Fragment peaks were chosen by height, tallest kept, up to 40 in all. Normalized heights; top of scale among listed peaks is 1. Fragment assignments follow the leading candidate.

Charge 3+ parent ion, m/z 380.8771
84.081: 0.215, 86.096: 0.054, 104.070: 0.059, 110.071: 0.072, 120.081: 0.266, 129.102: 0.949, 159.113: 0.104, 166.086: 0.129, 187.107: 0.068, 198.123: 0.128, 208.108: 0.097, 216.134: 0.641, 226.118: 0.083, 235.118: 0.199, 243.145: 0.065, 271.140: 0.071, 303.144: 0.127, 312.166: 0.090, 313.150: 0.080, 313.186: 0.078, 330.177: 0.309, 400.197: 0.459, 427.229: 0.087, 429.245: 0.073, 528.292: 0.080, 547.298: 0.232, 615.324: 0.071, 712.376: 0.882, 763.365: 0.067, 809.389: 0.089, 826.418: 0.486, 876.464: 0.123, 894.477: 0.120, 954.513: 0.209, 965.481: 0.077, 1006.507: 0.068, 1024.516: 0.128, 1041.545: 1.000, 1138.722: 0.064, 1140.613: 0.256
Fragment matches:
- y1 +F, 166.086
- y2 +H, 303.144
- y3 +P, 400.197
- y4 +K, 528.292
- y5 +S, 615.324
- y6 +P, 712.376
- y7 +N, 826.418
- y8 +K, 954.513
- y9 +S, 1041.545
- b2 +VS, 187.107
- b4 +KN, 429.245
- y7-NH3, 809.389
- y9-NH3, 1024.516
- a2, 159.113
- precursor, 1140.613
- int. SK-H2O, 198.123
- int. SK, 216.134
- int. PH, 235.118
- int. KN, 243.145
- int. SKN-H2O, 312.166
- int. PSK, 313.186
- int. SKN, 330.177
- int. SKNP, 427.229
- int. PSKPH, 547.298
- K-NH3 immonium, 84.081
- H immonium, 110.071
- F immonium, 120.081
Putative IDs: {"VSKNPSKPHF": "near certain"}
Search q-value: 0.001; Organism: Homo sapiens; Measured neutral mass: 1139.609 Da; Order not fixed by the main ion series: none

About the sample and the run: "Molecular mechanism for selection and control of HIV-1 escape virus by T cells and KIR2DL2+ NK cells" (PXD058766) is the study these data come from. Organisms in this study: Homo sapiens and Human immunodeficiency virus 1. The sample: strain: CD4.221-C*12:02; material: B lymphoblastoid cells; treatment: HIV-1 NL4-3 infection; genotype: virus wild type; time: 3 days post infection; extract: HLA class I peptides (W6/32 immunoprecipitation); fraction: odd fraction pool. No protease was added before measurement. Measured on Q Exactive HF.